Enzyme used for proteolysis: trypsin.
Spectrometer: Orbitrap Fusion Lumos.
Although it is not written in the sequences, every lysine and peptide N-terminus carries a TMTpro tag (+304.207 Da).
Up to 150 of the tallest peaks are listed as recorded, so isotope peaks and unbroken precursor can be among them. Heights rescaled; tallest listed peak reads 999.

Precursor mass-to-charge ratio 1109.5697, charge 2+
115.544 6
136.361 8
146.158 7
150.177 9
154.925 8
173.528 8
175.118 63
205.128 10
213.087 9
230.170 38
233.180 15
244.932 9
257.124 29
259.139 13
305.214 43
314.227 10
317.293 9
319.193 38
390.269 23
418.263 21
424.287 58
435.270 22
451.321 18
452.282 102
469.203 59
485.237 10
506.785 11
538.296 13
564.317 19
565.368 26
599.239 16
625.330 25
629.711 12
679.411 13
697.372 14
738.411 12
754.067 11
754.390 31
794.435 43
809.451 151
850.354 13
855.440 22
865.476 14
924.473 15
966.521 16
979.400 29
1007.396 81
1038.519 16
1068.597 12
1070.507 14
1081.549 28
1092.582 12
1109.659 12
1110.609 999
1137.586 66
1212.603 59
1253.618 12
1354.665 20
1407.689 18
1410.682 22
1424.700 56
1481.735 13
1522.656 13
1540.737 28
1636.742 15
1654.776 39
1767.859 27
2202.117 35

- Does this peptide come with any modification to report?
  No, none to report.

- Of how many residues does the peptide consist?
  Peptide length = 17 residues.

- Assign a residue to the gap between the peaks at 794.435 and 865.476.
  Delta = 71.041; match: alanine (A) (residue mass 71.037).

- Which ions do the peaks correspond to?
  809.451 [y7], 452.282 [b1], 1137.586 [y10], 175.118 [y1], 424.287 [a1], 1424.700 [y13], 305.214 [whole tag], 794.435 [b4], 1081.549 [b7], 565.368 [b2], 625.330 [y5], 966.521 [b6], 1038.519 [y9], 924.473 [y8], 1636.742 [y15-NH3], 865.476 [b5], 679.411 [b3], 538.296 [y4], 259.139 [y2-NH3], 738.411 [y6]

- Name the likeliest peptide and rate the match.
  FINDATDVNDALSYVTR
Match confidence: secure, 99%